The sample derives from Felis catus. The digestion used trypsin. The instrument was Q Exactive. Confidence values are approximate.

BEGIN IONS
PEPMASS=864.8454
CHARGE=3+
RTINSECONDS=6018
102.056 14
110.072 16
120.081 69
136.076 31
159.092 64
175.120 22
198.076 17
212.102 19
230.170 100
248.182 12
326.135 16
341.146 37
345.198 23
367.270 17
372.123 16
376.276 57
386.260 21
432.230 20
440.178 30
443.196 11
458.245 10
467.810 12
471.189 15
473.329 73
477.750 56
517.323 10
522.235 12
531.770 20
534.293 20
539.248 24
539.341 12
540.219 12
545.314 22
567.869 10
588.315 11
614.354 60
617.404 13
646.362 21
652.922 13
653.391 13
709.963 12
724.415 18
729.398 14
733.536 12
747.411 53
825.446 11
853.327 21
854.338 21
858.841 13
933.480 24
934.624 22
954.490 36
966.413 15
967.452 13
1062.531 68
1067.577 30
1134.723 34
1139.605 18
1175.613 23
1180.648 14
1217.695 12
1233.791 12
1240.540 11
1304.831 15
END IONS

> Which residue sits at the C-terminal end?
Lysine, written K.

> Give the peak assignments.
376.276 (y1), 733.536 (y2), 367.270 (y2++), 934.624 (y4), 467.810 (y4++), 1134.723 (y6), 567.869 (y6++), 1233.791 (y7), 617.404 (y7++), 1304.831 (y8), 652.922 (y8++), 345.198 (b1), 432.230 (b2), 545.314 (b3), 646.362 (b4), 747.411 (b5), 933.480 (b6), 1062.531 (b7), 1175.613 (b8), 729.398 (b5-H2O), 517.323 (a3), 858.841 (parent-H2O+++), 102.056 (immonium E), 159.092 (immonium W), 230.170 (tag ion)

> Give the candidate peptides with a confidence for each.
1. (+229.16)-DSITTWEILAVSLSNK(+229.16)K(+229.16) (very high, 99%)

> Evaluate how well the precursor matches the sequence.
The deviation from the calculated m/z of 864.8454 is 0.0 ppm.

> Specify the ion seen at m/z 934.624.
m/z 934.624 is due to y4, that is, the last 4 residues (SNKK), charge 1+.

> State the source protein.
Complement C3 (C3, A0ABI8ASK7), residues 798 to 814.